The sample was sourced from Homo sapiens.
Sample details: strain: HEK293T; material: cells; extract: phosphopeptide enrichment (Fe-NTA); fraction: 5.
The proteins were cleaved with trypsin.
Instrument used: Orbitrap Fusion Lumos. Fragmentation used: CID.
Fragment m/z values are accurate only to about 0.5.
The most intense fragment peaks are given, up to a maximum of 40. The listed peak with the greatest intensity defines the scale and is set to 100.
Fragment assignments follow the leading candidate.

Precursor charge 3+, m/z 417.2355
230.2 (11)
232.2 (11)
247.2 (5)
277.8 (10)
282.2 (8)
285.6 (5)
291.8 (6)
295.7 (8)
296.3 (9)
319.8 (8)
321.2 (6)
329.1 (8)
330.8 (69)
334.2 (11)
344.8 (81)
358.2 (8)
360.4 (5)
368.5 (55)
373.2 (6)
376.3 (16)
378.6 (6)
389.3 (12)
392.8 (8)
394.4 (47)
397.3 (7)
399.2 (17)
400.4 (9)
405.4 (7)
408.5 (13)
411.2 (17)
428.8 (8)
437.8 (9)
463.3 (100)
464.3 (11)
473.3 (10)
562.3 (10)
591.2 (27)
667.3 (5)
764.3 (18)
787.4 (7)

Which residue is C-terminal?
Lysine, written K.

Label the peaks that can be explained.
376.3 -> y1 +K(tmt) | 463.3 -> y2 +S | 232.2 -> y2++ | 562.3 -> y3 +V | 397.3 -> b1 +(tmt)-S(ph) | 591.2 -> b3 +PP | 344.8 -> b4++ +P | 787.4 -> b5 +V | 394.4 -> b5++ | 437.8 -> b6++ +S | 358.2 -> y1-H2O | 321.2 -> y4-H2O++ | 295.7 -> b4-H3PO4++ | 428.8 -> b6-H2O++ | 411.2 -> precursor-H2O+++ | 464.3 -> y2 iso1

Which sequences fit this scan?
(tmt)-S(ph)PPPVSK(tmt)
ID confidence: very high, 99%

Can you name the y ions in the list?
y1, y2 and y3.

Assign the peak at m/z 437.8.
m/z 437.8 represents b6++, namely the first 6 residues (SPPPVS), charge 2+.

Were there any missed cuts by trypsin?
Missed cleavages: none.